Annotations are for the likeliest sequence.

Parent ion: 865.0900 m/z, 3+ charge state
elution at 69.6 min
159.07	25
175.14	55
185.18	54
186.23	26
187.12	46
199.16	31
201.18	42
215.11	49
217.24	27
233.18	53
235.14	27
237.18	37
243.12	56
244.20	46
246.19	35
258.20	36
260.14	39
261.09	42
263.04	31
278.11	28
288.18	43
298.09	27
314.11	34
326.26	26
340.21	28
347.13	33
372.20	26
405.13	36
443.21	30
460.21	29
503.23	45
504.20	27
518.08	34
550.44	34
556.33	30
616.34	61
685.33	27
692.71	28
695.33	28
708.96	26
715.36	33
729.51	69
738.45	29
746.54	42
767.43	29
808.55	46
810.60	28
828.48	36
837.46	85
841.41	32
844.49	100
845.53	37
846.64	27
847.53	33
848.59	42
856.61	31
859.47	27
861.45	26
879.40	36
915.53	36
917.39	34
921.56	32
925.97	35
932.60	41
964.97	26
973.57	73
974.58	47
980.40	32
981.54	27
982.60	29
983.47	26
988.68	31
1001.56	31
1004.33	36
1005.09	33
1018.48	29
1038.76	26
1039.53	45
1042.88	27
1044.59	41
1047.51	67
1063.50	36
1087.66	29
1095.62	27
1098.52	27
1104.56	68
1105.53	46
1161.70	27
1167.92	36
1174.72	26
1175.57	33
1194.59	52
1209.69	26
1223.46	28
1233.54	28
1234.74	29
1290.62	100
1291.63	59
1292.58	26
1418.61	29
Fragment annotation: 175.14 -> y1, 246.19 -> y2, 503.23 -> y4, 616.34 -> y5, 715.36 -> b6, 729.51 -> y6, 810.60 -> b14++, 828.48 -> b7, 844.49 -> y7, 845.53 -> y7 13C, 915.53 -> b8, 932.60 -> b16++, 973.57 -> y8, 974.58 -> y8 13C, 1047.51 -> y18++, 1104.56 -> y9, 1105.53 -> y9 13C, 1174.72 -> b10, 1209.69 -> b21++, 1233.54 -> y10, 1290.62 -> y11, 1291.63 -> y11 13C, 1418.61 -> y12
Best candidate: KKLETDISQMQGEMEDILQEAR at M+1 (confidence 45%); alternatively KKLETDISQ(deam)MQGEMEDILQEAR (confidence 40%)
The 1 Da shift has two readings: isotope or deamidation.
Measured neutral mass: 2592.248 Da (M+1 peak)

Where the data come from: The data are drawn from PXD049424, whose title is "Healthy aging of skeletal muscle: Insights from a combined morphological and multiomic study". Material from Homo sapiens was analysed. Conditions of this sample: material: skeletal muscle biopsy; clinical group: healthy (no neuromuscular disorder); extract: whole tissue protein lysate, tryptic digest. The digesting enzyme was trypsin. Instrument: Orbitrap Fusion Lumos, HCD. Fragments were measured at unit resolution, so match them within 0.5 m/z.